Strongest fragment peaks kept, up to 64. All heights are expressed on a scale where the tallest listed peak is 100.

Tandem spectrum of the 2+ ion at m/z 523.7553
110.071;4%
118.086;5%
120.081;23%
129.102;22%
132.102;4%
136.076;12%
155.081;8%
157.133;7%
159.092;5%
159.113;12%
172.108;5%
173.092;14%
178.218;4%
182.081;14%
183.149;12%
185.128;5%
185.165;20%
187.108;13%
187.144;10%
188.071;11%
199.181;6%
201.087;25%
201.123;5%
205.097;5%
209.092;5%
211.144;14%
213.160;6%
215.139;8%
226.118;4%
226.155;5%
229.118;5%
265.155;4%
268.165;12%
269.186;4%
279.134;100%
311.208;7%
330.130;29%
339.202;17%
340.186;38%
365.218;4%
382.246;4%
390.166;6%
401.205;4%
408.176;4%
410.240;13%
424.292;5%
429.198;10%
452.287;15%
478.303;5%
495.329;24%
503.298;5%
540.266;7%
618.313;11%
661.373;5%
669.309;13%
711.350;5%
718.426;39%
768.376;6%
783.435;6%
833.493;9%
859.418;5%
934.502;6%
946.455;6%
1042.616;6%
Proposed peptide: AEEVPIEPY
Confidence: 0.99
Modified residues: none | Elemental formula: C48H71N9O17 | Calculated monoisotopic mass: 1045.4968 Da | Precursor mass error: -0.7 ppm | Explained intensity: 37% | Backbone bonds with an ion: 6 of 8 | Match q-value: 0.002 | From protein: 2-oxoisovalerate dehydrogenase subunit beta, mitochondrial (BCKDHB, P21953) | Organism: Homo sapiens
Fragment matches: 136.076 [imm. Y], 173.092 [a2], 182.081 [y1], 201.087 [b2], 279.134 [y2], 330.130 [b3], 340.186 [internal-PIE], 390.166 [y3-H2O], 401.205 [a4], 408.176 [y3], 429.198 [b4], 618.313 [y5], 768.376 [b7]

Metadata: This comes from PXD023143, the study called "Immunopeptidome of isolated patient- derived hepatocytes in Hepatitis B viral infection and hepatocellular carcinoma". This one is from Homo sapiens. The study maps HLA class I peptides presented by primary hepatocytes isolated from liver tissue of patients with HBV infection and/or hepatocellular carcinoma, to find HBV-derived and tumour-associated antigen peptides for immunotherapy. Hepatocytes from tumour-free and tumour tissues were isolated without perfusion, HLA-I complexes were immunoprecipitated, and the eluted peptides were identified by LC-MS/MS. Sample details: extract: HLA-I bound peptides (immunoprecipitation). The peptides were not produced by a protease digestion step. These are HCD spectra acquired on Orbitrap Fusion Lumos.